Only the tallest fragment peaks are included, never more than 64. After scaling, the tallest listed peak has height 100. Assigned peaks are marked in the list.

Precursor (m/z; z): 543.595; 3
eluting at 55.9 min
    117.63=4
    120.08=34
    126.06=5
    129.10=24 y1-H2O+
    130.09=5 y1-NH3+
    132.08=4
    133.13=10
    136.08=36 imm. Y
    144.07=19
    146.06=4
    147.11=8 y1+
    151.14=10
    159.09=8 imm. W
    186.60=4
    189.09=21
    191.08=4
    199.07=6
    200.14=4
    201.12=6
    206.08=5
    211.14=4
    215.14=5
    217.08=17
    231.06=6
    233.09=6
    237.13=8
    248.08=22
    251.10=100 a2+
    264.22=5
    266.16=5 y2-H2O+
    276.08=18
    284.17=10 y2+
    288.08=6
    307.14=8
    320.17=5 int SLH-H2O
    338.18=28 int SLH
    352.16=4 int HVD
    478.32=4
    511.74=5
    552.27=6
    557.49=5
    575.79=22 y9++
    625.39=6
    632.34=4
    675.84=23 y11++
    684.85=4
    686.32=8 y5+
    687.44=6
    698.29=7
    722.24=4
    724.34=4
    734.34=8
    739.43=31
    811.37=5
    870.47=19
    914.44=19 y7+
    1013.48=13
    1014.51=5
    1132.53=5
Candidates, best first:
#1 DYSLHVDISEWHK: 0.99
PTMs: none; Intensity explained: 44%; Protein: Dihydropyrimidinase-related protein 2 (DPYSL2, Q16555); Location: 134-146; Species: Homo sapiens; Observed mass: 1627.763 Da; Residues the ladder does not order: D1-Y2, S3-L4, H5-V6, D7-I8, S9-W11

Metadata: Derived from Homo sapiens. Fragmentation type: HCD.